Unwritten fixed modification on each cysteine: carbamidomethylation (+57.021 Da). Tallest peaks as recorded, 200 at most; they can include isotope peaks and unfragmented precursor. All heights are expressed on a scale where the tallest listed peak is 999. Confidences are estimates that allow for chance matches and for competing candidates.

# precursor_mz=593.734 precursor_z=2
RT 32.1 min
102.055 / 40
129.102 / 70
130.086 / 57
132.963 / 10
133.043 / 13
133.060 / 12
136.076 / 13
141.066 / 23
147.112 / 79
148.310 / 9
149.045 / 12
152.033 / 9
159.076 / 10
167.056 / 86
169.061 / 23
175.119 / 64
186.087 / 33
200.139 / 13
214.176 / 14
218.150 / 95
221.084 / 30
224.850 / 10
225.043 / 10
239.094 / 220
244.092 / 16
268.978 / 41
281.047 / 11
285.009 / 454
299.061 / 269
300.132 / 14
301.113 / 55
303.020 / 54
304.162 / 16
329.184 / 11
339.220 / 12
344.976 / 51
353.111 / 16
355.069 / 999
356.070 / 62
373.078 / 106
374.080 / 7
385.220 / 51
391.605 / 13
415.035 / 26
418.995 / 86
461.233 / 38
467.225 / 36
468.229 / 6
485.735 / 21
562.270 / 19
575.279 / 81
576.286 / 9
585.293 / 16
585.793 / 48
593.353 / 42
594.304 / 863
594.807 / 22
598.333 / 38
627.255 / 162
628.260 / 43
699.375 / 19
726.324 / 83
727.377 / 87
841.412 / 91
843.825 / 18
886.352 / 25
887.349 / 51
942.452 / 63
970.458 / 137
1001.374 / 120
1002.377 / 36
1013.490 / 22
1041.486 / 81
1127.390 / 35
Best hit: ANDCVCYER, 90%
Modifications: only the fixed ones; Calculated monoisotopic mass: 1185.4543 Da; Explained intensity: 14%; Protein: Transcriptional cofactor Bfc (Bfc, Q9W0I5); Protein positions: 151-159; Neutral mass: 1185.453 Da
Marked peaks: [(627.255, "y4"), (1001.374, "y7"), (726.324, "y5"), (175.119, "y1"), (301.113, "b3"), (628.260, "y4 13C"), (102.055, "Imm-E"), (467.225, "y3"), (1002.377, "y7 13C"), (186.087, "b2"), (886.352, "y6"), (169.061, "b2-NH3"), (304.162, "y2"), (133.043, "Imm-C(cam)"), (136.076, "Imm-Y"), (468.229, "y3 13C")]
Looks chimeric with: RLDNVENEAK/2 at m/z 594.30, with y1 147.112, y2 218.150, b3 385.220, y4 461.233, b5 598.333, b6 727.377, b7 841.412, b8 970.458

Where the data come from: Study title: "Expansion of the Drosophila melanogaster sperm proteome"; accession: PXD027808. Taxon: Drosophila melanogaster. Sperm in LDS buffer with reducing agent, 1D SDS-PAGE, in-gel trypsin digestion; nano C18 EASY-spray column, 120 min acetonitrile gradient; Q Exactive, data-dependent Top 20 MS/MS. Conditions of this sample: strain: w1118; material: sperm from seminal vesicles; time: 7 days old; medium: cornmeal medium. The sample was digested using trypsin. Mass spectrometer: Q Exactive.